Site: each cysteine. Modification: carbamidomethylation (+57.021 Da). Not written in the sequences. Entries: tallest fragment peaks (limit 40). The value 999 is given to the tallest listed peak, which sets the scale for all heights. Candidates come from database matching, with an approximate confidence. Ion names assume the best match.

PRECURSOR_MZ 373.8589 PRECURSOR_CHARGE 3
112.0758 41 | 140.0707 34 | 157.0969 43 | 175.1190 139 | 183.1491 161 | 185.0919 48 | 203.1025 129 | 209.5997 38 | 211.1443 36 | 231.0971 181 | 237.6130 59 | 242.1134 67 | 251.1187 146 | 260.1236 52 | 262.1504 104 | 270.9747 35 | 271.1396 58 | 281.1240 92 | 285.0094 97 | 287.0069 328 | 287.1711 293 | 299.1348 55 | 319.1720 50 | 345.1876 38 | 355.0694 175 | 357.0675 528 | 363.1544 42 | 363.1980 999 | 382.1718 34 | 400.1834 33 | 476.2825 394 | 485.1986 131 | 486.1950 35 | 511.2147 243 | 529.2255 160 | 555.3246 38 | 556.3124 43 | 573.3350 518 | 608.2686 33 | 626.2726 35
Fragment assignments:
175.1190	y1
262.1504	y2
363.1980	y3
476.2825	y4
573.3350	y5
287.1711	y5^2
231.0971	b2
345.1876	y3-H2O
555.3246	y5-H2O
556.3124	y5-NH3
529.2255	b5-H2O
626.2726	b6-H2O
203.1025	a2
183.1491	internal-PI-CO
211.1443	internal-PI
Proposed peptide: TENTTPITSR (firm)
Modified residues: none; Molecular formula: C45H78N14O19; Monoisotopic mass: 1118.5568 Da; Bonds covered: 6 of 9; Neutral mass: 1118.555 Da

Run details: Biological source: Homo sapiens. Digestion protease: trypsin. These are HCD spectra.